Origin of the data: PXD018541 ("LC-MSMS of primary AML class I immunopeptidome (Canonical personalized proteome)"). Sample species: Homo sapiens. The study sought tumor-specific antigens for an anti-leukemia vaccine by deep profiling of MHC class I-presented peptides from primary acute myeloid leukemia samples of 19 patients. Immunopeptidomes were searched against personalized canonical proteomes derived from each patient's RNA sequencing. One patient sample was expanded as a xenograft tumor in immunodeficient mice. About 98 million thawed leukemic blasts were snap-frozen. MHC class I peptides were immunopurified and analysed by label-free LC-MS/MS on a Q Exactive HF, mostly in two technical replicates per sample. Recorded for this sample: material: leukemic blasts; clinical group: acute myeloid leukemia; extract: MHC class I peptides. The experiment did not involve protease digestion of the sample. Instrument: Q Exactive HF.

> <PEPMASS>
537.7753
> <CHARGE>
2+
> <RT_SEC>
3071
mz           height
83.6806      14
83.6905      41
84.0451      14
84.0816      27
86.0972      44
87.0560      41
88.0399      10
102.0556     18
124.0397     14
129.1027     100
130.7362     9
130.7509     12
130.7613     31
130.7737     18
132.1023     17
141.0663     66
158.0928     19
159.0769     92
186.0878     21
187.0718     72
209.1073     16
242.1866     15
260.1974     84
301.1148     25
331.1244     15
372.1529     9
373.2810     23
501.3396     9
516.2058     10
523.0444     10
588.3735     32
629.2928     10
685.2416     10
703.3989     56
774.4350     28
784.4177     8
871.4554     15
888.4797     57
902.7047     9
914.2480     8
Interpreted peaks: 132.1023: y1 +L, 260.1974: y2 +K, 373.2810: y3 +I, 501.3396: y4 +Q, 588.3735: y5 +S, 703.3989: y6 +D, 774.4350: y7 +A, 888.4797: y8 +N, 187.0718: b2 +GE, 301.1148: b3 +N, 372.1529: b4 +A, 242.1866: y2-H2O, 871.4554: y8-NH3, 685.2416: b7-NH3, 159.0769: a2, 158.0928: int NA-CO, 186.0878: int NA, 331.1244: int DSQ, 84.0451: immonium E-H2O, 84.0816: immonium K-NH3, 86.0972: immonium L/I, 87.0560: immonium N, 88.0399: immonium D, 102.0556: immonium E
Possible peptides: {"GENADSQIKL": "99%"}
Monoisotopic mass: 1073.5353 Da
Precursor error: +0.7 ppm
Intensity explained: 67%
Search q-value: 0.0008
Protein: Histone H1.0 (H1-0, P07305)
Protein positions: 61-70
Taxon: Homo sapiens
Measured neutral mass: 1073.536 Da